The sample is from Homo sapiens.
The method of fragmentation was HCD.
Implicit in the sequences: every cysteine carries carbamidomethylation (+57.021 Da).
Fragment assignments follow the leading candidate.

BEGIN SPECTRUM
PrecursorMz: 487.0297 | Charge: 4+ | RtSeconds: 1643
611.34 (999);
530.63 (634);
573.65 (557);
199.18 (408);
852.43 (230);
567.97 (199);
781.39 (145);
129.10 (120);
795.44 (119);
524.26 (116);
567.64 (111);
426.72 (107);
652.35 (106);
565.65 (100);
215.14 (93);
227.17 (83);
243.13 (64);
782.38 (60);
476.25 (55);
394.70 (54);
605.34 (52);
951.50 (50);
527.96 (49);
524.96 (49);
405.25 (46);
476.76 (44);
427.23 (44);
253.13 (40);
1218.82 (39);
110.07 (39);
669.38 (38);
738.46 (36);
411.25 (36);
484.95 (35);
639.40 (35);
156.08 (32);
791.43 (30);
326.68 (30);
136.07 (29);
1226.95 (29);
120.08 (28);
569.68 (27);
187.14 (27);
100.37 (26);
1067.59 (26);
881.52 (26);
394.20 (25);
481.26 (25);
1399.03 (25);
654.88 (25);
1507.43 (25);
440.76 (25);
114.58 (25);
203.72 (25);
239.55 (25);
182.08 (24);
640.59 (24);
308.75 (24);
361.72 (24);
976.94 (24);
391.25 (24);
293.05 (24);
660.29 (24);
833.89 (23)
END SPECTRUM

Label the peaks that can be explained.
| m/z | ion |
|---|---|
| 156.08 | y1 +H |
| 253.13 | y2 +P |
| 524.26 | y4 +DR |
| 652.35 | y5 +K |
| 326.68 | y5^2 |
| 781.39 | y6 +E |
| 852.43 | y7 +A |
| 426.72 | y7^2 |
| 951.50 | y8 +V |
| 476.25 | y8^2 |
| 795.44 | y14^2 |
| 530.63 | y14^3 |
| 573.65 | y15^3 +E |
| 611.34 | y16^3 +I |
| 227.17 | b2 +II |
| 199.18 | a2 |
| 215.14 | internal-IE-CO |
| 243.13 | internal-IE |
| 110.07 | imm H |

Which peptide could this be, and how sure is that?
IIEPRKGTVVAEKDRPH (0.99)

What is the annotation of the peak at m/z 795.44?
Ion: y14^2. m/z: 795.44. Corresponds to the last 14 residues (PRKGTVVAEKDRPH), charge 2+.

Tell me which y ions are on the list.
y1, y2, y4, y5, y6, y7, y8, y14, y15 and y16.

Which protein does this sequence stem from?
Coronin-1A (CORO1A, P31146), residues 202 to 218.

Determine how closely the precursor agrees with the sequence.
From the calculated m/z, 487.0299, an error of -0.4 ppm follows.